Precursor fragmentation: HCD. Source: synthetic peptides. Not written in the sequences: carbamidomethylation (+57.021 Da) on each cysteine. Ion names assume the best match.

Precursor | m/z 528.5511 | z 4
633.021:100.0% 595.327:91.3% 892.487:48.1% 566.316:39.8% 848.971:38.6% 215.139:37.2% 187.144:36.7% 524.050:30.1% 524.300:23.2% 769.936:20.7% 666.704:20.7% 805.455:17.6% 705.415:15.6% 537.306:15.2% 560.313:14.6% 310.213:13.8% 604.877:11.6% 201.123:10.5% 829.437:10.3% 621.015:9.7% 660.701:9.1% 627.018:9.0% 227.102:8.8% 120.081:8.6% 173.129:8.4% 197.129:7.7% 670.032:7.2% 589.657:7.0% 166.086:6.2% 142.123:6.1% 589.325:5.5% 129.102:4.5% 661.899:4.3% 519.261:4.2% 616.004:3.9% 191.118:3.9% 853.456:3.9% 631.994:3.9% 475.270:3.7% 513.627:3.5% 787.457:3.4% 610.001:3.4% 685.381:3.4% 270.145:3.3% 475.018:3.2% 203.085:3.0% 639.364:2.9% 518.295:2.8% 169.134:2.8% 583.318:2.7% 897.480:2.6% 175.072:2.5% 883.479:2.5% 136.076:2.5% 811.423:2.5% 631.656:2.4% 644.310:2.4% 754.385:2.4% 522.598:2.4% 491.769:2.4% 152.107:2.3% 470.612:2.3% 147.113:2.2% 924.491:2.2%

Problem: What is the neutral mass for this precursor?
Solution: A neutral mass of 2110.175 Da follows from (m/z − 1.00728) × 4.

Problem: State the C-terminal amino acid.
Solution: It is arginine (R).

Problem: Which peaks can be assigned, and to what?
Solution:
| m/z | ion |
|---|---|
| 518.30 | y4 |
| 604.88 | y10²⁺ |
| 661.90 | y11²⁺ |
| 705.42 | y12²⁺ |
| 470.61 | y12³⁺ |
| 769.94 | y13²⁺ |
| 513.63 | y13³⁺ |
| 805.46 | y14²⁺ |
| 537.31 | y14³⁺ |
| 848.97 | y15²⁺ |
| 566.32 | y15³⁺ |
| 892.49 | y16²⁺ |
| 595.33 | y16³⁺ |
| 633.02 | y17³⁺ |
| 475.02 | y17⁴⁺ |
| 666.70 | y18³⁺ |
| 215.14 | b2 |
| 883.48 | y16-H2O²⁺ |
| 197.13 | b2-H2O |
| 310.21 | b3-H2O |
| 187.14 | a2 |
| 524.05 | precursor-H2O⁴⁺ |
| 524.30 | precursor-NH3⁴⁺ |
| 173.13 | internal LS-CO |
| 175.07 | internal SS |
| 201.12 | internal LS |
| 475.27 | y17⁴⁺ iso1 |

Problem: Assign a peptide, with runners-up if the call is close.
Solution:
#1 LTLSSAESNPRPIVKITER	99%